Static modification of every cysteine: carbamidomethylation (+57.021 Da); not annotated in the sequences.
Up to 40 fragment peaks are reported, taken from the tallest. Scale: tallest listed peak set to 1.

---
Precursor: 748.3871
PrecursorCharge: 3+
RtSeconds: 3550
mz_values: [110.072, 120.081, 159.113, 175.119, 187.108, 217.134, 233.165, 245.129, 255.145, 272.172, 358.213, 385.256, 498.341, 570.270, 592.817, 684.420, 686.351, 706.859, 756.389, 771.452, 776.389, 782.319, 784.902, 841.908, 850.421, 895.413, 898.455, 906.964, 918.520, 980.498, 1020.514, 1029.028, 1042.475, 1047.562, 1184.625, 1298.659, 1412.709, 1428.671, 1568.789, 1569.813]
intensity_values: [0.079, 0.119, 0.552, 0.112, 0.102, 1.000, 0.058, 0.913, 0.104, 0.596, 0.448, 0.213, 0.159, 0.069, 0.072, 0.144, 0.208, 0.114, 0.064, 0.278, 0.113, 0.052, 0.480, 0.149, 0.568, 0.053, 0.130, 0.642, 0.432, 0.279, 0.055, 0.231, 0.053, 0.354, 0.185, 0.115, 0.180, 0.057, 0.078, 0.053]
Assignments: y1 +R = 175.12, y2 +P = 272.17, y3 +I = 385.26, y4 +L = 498.34, y5 +W = 684.42, y6 +S = 771.45, y7 +F = 918.52, y8 +E = 1047.56, y9 +H = 1184.63, y9(2+) = 592.82, y10 +N = 1298.66, y11 +N = 1412.71, y11(2+) = 706.86, y12(2+) +V = 756.39, y13 +G = 1568.79, y13(2+) = 784.90, y14(2+) +M = 850.42, y15(2+) +L = 906.96, y16(2+) +F = 980.50, y17(2+) +P = 1029.03, y17(3+) = 686.35, b2 +SV = 187.11, y2-NH3 = 255.15, y13-NH3(2+) = 776.39, y14-NH3(2+) = 841.91, y15-NH3(2+) = 898.46, y17-NH3(2+) = 1020.51, a2 = 159.11, internal-PF-CO = 217.13, internal-PF = 245.13, internal-PFL = 358.21, H immonium = 110.07, F immonium = 120.08
ID: SVPFLMGVNNHEFSWLIPR
Estimated confidence: 99%
Could also be: none
Elemental formula: C105H155N27O26S; Monoisotopic mass: 2242.1357 Da; Precursor error: +1.7 ppm; Explained intensity: 96%; Bond coverage: 17 of 18; Taxon: Homo sapiens; Order taken from the database: S1-V2

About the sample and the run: Sample source (organism): Homo sapiens. For these spectra the fragmentation method was HCD.